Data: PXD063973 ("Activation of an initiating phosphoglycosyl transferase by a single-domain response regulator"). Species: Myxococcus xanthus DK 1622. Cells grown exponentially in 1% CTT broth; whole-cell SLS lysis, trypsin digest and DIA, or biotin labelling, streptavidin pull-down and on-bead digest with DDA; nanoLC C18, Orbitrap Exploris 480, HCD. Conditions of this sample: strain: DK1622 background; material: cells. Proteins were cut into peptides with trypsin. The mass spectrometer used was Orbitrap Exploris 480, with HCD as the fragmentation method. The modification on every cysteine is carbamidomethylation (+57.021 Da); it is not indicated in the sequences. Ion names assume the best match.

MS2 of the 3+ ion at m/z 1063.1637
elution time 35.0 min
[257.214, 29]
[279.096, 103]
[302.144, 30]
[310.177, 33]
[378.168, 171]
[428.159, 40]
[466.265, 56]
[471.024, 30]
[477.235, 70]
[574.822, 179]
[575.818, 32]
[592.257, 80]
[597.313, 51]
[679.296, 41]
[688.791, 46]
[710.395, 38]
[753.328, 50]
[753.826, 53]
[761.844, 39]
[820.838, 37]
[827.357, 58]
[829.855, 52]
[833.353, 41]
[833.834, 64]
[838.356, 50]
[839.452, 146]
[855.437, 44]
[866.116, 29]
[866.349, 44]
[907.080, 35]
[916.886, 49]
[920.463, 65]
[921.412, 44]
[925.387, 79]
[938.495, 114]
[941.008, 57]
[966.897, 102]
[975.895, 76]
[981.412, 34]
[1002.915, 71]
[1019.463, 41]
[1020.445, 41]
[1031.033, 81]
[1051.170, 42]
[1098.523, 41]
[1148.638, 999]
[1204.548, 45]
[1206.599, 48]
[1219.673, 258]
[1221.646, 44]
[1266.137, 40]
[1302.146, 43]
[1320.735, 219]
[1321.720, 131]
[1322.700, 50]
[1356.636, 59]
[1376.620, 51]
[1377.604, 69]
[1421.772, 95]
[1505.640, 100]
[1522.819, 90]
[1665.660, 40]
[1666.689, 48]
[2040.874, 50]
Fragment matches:
- 310.177: y2
- 466.265: y4
- 597.313: y5
- 710.395: y6
- 938.495: y8
- 1148.638: y10
- 574.822: y10(2+)
- 1219.673: y11
- 1320.735: y12
- 1421.772: y13
- 1522.819: y14
- 279.096: b2
- 378.168: b3
- 477.235: b4
- 592.257: b5
- 679.296: b6
- 1019.463: b9
- 1204.548: b11
- 1376.620: b13
- 688.791: b13(2+)
- 1505.640: b14
- 753.328: b14(2+)
- 1665.660: b15
- 833.353: b15(2+)
- 1020.445: b19(2+)
- 925.387: b17-18(2+)
- 975.895: b18-18(2+)
- 753.826: b14(2+)+i
What it could be:
#1 YDVVDSPKDANGDECTTTAPLVELMGVYK - 0.99
Precursor mass error: -1.4 ppm | Cleavages seen: 19 of 28 | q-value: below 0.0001 | Protein: Putative lipoprotein MlpA (mlpA, P38371) | Taxon: Myxococcus xanthus | Measured neutral mass: 3186.469 Da | Residues the ladder does not order: Y1-D2, P7-D9, A10-N11, G12-D13, P20-L21, V22-E23, G26-V27, Y28-K29